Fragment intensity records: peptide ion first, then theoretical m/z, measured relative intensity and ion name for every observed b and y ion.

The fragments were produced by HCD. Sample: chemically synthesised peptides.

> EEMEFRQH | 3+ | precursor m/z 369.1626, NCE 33
156.077 = 100 [y1+]
294.156 = 16 [y4++]
358.677 = 5 [y5++]
424.198 = 7 [y6++]
440.236 = 10 [y3+]
587.305 = 24 [y4+]
716.347 = 23 [y5+]

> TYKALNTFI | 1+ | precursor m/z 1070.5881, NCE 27
464.250 = 100 [b4+]
577.334 = 98 [b5+]
691.377 = 51 [b6+]
792.425 = 50 [b7+]
806.477 = 29 [y7+]
939.493 = 57 [b8+]

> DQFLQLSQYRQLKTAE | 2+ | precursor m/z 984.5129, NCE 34
148.060 = 3 [y1+]
219.098 = 2 [y2+]
244.093 = 100 [b2+]
320.145 = 2 [y3+]
391.161 = 64 [b3+]
448.240 = 12 [y4+]
504.245 = 14 [b4+]
561.324 = 2 [y5+]
612.323 = 1 [y10++]
632.304 = 5 [b5+]
640.325 = 1 [b10++]
668.865 = 1 [y11++]
704.354 = 1 [b11++]
732.894 = 2 [y12++]
745.388 = 4 [b6+]
760.896 = 1 [b12++]
789.436 = 3 [y13++]
824.944 = 1 [b13++]
832.420 = 1 [b7+]
845.484 = 6 [y7+]
862.970 = 2 [y14++]
875.468 = 7 [b14++]
910.986 = 2 [b15++]
926.999 = 1 [y15++]
1008.547 = 6 [y8+]
1136.606 = 4 [y9+]
1223.638 = 15 [y10+]
1279.643 = 2 [b10+]
1336.722 = 9 [y11+]
1407.702 = 1 [b11+]
1464.781 = 5 [y12+]
1520.786 = 1 [b12+]
1577.865 = 1 [y13+]

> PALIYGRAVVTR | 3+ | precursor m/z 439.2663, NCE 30
169.097 = 17 [b2+]
175.119 = 5 [y1+]
282.181 = 6 [b3+]
375.235 = 1 [y3+]
379.735 = 4 [y7++]
395.265 = 1 [b4+]
461.267 = 19 [y8++]
474.303 = 1 [y4+]
517.809 = 30 [y9++]
545.341 = 3 [y5+]
571.340 = 1 [b11++]
574.351 = 82 [y10++]
609.870 = 100 [y11++]

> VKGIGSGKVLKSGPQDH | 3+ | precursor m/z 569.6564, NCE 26
156.077 = 20 [y1+]
228.171 = 15 [b2+]
271.104 = 3 [y2+]
285.192 = 2 [b3+]
364.227 = 1 [b8++]
384.685 = 2 [y7++]
398.276 = 2 [b4+]
413.761 = 1 [b9++]
441.227 = 2 [y8++]
455.298 = 1 [b5+]
470.303 = 2 [b10++]
490.762 = 1 [y9++]
496.215 = 2 [y4+]
534.350 = 5 [b11++]
542.330 = 1 [b6+]
553.237 = 4 [y5+]
577.866 = 2 [b12++]
583.320 = 2 [y11++]
599.351 = 3 [b7+]
606.377 = 1 [b13++]
626.836 = 2 [y12++]
640.269 = 10 [y6+]
655.347 = 22 [y13++]
711.889 = 5 [y14++]
718.933 = 2 [b15++]
727.446 = 2 [b8+]
740.399 = 100 [y15++]
768.363 = 4 [y7+]
776.446 = 8 [b16++]
804.447 = 4 [y16++]
826.515 = 1 [b9+]
881.448 = 3 [y8+]
939.599 = 1 [b10+]
980.516 = 2 [y9+]
1309.686 = 1 [y13+]

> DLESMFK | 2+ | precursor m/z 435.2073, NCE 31
147.113 = 34 [y1+]
229.118 = 33 [b2+]
294.181 = 81 [y2+]
358.161 = 3 [b3+]
377.694 = 1 [y6++]
425.222 = 19 [y3+]
445.193 = 1 [b4+]
512.254 = 58 [y4+]
641.296 = 100 [y5+]
754.380 = 3 [y6+]

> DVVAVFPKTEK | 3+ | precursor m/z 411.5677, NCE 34
147.113 = 28 [y1+]
215.103 = 25 [b2+]
276.155 = 3 [y2+]
301.679 = 8 [y5++]
314.171 = 2 [b3+]
375.213 = 21 [y6++]
377.203 = 21 [y3+]
385.208 = 1 [b4+]
424.747 = 4 [y7++]
460.266 = 6 [y8++]
505.298 = 12 [y4+]
509.800 = 2 [y9++]
602.351 = 100 [y5+]
749.419 = 45 [y6+]
848.488 = 18 [y7+]
919.525 = 12 [y8+]

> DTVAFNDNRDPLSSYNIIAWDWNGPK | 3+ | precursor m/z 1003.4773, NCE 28
147.113 = 2 [y1+]
217.082 = 12 [b2+]
244.166 = 6 [y2+]
301.187 = 16 [y3+]
316.150 = 24 [b3+]
387.187 = 27 [b4+]
415.230 = 13 [y4+]
451.711 = 2 [y7++]
534.256 = 7 [b5+]
574.752 = 3 [b10++]
601.309 = 23 [y5+]
623.278 = 9 [b11++]
648.299 = 3 [b6+]
679.820 = 10 [b12++]
716.336 = 35 [y6+]
723.336 = 7 [b13++]
763.326 = 4 [b7+]
766.852 = 3 [b14++]
782.383 = 2 [y13++]
825.899 = 3 [y14++]
848.384 = 2 [b15++]
877.369 = 2 [b8+]
902.416 = 69 [y7+]
905.406 = 14 [b16++]
930.968 = 3 [y16++]
961.948 = 29 [b17++]
973.453 = 100 [y8+]
1018.490 = 2 [b18++]
1033.470 = 7 [b9+]
1086.537 = 89 [y9+]
1123.553 = 2 [y19++]
1148.497 = 21 [b10+]
1199.621 = 16 [y10+]
1238.088 = 5 [y21++]
1245.549 = 3 [b11+]
1311.622 = 3 [y22++]
1313.664 = 18 [y11+]
1347.141 = 3 [y23++]
1358.634 = 19 [b12+]
1445.666 = 8 [b13+]
1476.727 = 2 [y12+]
1532.698 = 3 [b14+]
1563.759 = 2 [y13+]
1650.791 = 2 [y14+]
1695.761 = 2 [b15+]
1809.804 = 2 [b16+]

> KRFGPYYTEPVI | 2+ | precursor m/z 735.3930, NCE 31
231.170 = 11 [y2+]
285.203 = 3 [b2+]
328.223 = 47 [y3+]
456.740 = 5 [b7++]
489.293 = 4 [b4+]
507.264 = 6 [b8++]
571.785 = 21 [b9++]
620.311 = 31 [b10++]
669.846 = 12 [b11++]
749.409 = 13 [b6+]
912.473 = 19 [b7+]
1013.520 = 9 [b8+]
1142.563 = 100 [b9+]

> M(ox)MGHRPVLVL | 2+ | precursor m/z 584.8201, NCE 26
132.102 = 4 [y1+]
231.170 = 10 [y2+]
279.083 = 5 [b2+]
336.105 = 2 [b3+]
344.254 = 2 [y3+]
413.197 = 15 [b7++]
445.782 = 3 [y8++]
469.739 = 76 [b8++]
473.164 = 2 [b4+]
519.273 = 100 [b9++]
540.376 = 4 [y5+]
629.265 = 10 [b5+]
696.477 = 5 [y6+]
825.386 = 7 [b7+]
833.536 = 3 [y7+]
890.557 = 16 [y8+]
938.470 = 25 [b8+]
1037.538 = 9 [b9+]

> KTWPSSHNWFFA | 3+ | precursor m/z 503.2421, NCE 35
230.150 = 12 [b2+]
237.123 = 58 [y2+]
412.706 = 19 [b7++]
416.229 = 13 [b3+]
469.728 = 100 [b8++]
562.767 = 55 [b9++]
636.301 = 17 [b10++]
687.346 = 6 [b6+]
824.405 = 7 [b7+]
938.448 = 14 [b8+]
1124.527 = 2 [b9+]